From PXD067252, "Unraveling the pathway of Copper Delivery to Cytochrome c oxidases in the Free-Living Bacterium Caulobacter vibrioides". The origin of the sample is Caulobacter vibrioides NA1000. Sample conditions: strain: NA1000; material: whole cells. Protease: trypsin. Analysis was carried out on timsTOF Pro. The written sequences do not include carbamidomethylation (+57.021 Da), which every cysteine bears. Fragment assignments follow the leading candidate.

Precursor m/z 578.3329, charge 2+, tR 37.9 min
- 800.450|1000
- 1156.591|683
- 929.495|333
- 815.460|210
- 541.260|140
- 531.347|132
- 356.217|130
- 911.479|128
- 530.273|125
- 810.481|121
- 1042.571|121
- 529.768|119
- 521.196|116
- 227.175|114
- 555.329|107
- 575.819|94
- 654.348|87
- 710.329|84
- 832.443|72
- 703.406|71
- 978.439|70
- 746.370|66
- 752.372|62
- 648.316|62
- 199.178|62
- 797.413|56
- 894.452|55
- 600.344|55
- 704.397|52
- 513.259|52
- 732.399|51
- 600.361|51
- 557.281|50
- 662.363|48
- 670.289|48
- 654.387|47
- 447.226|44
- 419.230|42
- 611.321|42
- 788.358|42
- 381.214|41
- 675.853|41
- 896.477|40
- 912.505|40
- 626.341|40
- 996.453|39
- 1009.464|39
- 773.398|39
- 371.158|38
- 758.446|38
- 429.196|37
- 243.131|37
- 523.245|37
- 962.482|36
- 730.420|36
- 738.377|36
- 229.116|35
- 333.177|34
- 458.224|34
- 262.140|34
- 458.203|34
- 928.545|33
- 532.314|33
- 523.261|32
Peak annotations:
* 531.347 = y5
* 703.406 = y7
* 800.450 = y8
* 929.495 = y9
* 1042.571 = y10
* 227.175 = b2
* 356.217 = b3
* 896.477 = b9
* 911.479 = y9-H2O
* 199.178 = a2
* 371.158 = internal PGDT
* 541.260 = internal PGDTGL
Best hit: ILEPGDTGLIK
Confidence: 99%
Close rivals: none in contention
Mods: none; Calculated mass: 1154.6547 Da; Backbone bonds with an ion: 6 of 10; Taxon: Caulobacter vibrioides; Stretches of unproven order: G5-D6, T7-L9, I10-K11